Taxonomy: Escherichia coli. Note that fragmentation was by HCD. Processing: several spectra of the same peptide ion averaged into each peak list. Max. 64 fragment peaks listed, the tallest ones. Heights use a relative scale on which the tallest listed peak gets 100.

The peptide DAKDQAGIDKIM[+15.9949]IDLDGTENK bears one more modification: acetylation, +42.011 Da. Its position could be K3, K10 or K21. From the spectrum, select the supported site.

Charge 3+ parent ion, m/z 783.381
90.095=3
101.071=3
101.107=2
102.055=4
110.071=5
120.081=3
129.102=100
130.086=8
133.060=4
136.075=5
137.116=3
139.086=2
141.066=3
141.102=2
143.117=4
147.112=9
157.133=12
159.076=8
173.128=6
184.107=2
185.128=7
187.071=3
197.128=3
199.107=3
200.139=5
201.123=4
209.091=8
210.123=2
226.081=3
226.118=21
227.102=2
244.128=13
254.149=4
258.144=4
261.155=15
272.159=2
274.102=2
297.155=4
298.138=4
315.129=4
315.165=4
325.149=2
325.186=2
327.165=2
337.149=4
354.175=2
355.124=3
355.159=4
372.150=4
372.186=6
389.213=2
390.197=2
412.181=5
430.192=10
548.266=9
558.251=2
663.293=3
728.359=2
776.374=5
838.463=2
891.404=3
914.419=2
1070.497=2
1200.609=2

Placement on K10 fits b3+ at 315.165, b4+ at 430.192 and b5+ at 558.251; placement on K3 does not. The site that agrees with y1+ at 147.112, y2+ at 261.155 and y5+ at 548.266 is K10 and not K21. The modification is on K10: DAKDQAGIDK[+42.0106]IM[+15.9949]IDLDGTENK.

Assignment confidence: almost certain
Fragment ions: imm Q = 101.07, imm K = 101.11, imm E = 102.06, y1-H2O+ = 129.10, y1-NH3+ = 130.09, imm K(ac) = 143.12, y1+ = 147.11, a2+ = 159.08, b2+ = 187.07, y2-NH3+ = 244.13, y2+ = 261.16, DGT internal = 274.10, b3-H2O+ = 297.16, b3-NH3+ = 298.14, DQA internal = 315.13, b3+ = 315.17, DQAG internal = 372.15, y3-H2O+ = 372.19, y3+ = 390.20, b4-H2O+ = 412.18, b4+ = 430.19, y5+ = 548.27, b5+ = 558.25, y6+ = 663.29, y7+ = 776.37, y8+ = 891.40, b9+ = 914.42, y11-CH4SO+ = 1200.61